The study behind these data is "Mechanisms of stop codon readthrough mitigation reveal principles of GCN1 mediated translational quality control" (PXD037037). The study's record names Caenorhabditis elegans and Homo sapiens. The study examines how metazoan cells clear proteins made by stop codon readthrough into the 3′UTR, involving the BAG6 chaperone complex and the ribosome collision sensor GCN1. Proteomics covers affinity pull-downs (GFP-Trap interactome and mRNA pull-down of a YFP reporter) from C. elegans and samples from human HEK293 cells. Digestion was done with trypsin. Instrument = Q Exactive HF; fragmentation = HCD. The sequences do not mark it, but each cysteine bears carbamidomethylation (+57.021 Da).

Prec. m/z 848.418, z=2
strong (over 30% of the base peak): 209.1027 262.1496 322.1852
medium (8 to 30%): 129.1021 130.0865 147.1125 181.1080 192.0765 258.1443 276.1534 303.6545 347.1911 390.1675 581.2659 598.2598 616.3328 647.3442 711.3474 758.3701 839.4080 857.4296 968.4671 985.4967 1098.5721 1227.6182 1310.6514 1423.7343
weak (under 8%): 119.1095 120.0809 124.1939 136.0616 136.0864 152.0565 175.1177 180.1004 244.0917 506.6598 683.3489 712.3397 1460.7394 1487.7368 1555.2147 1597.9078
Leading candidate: AHLM(+15.99)EIQVN(-17.03)GGTVAEK, more likely than not, 70%
Measured neutral mass: 1694.821 Da
Labelled peaks: 129.1021 [y1-H2O], 130.0865 [y1-NH3], 147.1125 [y1], 181.1080 [a2], 209.1027 [b2], 258.1443 [y2-H2O], 276.1534 [y2], 322.1852 [b3], 347.1911 [y3], 390.1675 [internal LM(+15.99)E], 598.2598 [b5], 683.3489 [a6], 711.3474 [b6], 758.3701 [y8], 839.4080 [b7], 857.4296 [y9], 968.4671 [y10-NH3], 985.4967 [y10], 1098.5721 [y11], 1227.6182 [y12], 1310.6514 [y13-CH4SO], 1423.7343 [y14-CH4SO], 1487.7368 [y14]